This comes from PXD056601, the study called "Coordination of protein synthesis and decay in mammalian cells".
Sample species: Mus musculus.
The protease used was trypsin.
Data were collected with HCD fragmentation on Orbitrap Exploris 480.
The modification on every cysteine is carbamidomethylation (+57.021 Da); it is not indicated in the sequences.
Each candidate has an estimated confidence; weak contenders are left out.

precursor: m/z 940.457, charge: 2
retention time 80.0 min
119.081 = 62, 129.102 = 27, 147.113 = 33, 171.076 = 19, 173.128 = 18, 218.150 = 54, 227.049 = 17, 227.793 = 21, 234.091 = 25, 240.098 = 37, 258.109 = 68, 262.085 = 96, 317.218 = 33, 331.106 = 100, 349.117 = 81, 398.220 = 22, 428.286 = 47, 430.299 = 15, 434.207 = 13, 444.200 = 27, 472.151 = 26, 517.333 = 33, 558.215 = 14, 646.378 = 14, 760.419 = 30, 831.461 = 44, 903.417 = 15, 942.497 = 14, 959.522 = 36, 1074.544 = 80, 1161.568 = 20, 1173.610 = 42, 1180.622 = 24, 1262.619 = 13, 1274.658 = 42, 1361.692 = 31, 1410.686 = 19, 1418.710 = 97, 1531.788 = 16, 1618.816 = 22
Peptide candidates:
* TCSIGSTVDQANESIVAK 0.99
Modifications: only the fixed ones
Matched intensity: 67%
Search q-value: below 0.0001
Protein match: Rac GTPase-activating protein 1 (Racgap1, Q9WVM1)
Organism: Mus musculus
Neutral mass: 1878.899 Da
Stretches of unproven order: T1-C2
Peak annotations:
119.081 = 62 = ?, 129.102 = 27 = y1-H2O, 147.113 = 33 = y1, 171.076 = 19 = ?, 173.128 = 18 = ?, 218.150 = 54 = y2, 227.049 = 17 = ?, 227.793 = 21 = ?, 234.091 = 25 = a2, 240.098 = 37 = ?, 258.109 = 68 = ?, 262.085 = 96 = b2, 317.218 = 33 = y3, 331.106 = 100 = b3-H2O, 349.117 = 81 = b3, 398.220 = 22 = ?, 428.286 = 47 = ?, 430.299 = 15 = y4, 434.207 = 13 = ?, 444.200 = 27 = ?, 472.151 = 26 = ?, 517.333 = 33 = y5, 558.215 = 14 = ?, 646.378 = 14 = y6, 760.419 = 30 = y7, 831.461 = 44 = y8, 903.417 = 15 = ?, 942.497 = 14 = y9-NH3, 959.522 = 36 = y9, 1074.544 = 80 = y10, 1161.568 = 20 = ?, 1173.610 = 42 = y11, 1180.622 = 24 = ?, 1262.619 = 13 = ?, 1274.658 = 42 = y12, 1361.692 = 31 = y13, 1410.686 = 19 = ?, 1418.710 = 97 = y14, 1531.788 = 16 = y15, 1618.816 = 22 = y16